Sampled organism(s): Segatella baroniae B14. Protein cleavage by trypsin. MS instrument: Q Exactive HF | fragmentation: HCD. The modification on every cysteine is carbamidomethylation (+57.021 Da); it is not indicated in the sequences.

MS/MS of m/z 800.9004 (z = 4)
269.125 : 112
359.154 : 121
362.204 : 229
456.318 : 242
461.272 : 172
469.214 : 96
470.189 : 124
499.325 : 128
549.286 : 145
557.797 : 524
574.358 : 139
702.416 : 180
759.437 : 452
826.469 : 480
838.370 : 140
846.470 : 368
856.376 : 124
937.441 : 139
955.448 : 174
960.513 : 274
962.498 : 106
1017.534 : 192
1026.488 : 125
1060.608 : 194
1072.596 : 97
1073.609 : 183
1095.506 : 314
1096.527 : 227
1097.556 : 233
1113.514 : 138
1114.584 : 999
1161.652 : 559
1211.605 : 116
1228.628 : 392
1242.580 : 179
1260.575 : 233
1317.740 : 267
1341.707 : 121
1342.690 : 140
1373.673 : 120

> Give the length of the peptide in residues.
The peptide has 34 residues.

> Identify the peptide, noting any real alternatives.
GLSGQGDGPSVASFIQTDAAINPGNSGGALVNTK [very strong, 99%]

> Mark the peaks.
m/z 269.125: NPG internal
m/z 359.154: TDAA internal
m/z 362.204: y(3)
m/z 461.272: y(4)
m/z 549.286: y(12)-NH3^2
m/z 557.797: y(12)^2
m/z 574.358: y(5)
m/z 702.416: y(7)
m/z 759.437: y(8)
m/z 838.370: b(10)-H2O
m/z 846.470: y(9)
m/z 856.376: b(10)
m/z 937.441: b(11)-H2O
m/z 955.448: b(11)
m/z 960.513: y(10)
m/z 962.498: y(20)-NH3^2
m/z 1017.534: y(11)
m/z 1026.488: b(12)
m/z 1095.506: b(13)-H2O
m/z 1097.556: y(12)-NH3
m/z 1113.514: b(13)
m/z 1114.584: y(12)
m/z 1211.605: y(13)-NH3
m/z 1228.628: y(13)
m/z 1242.580: b(14)-H2O
m/z 1341.707: y(14)
m/z 1373.673: b(15)
Probably mixed in: GNIGVTTENIFPVIK (2+, m/z 801.44): y(4) 456.318, y(9) 1060.608, y(10) 1161.652, y(12) 1317.740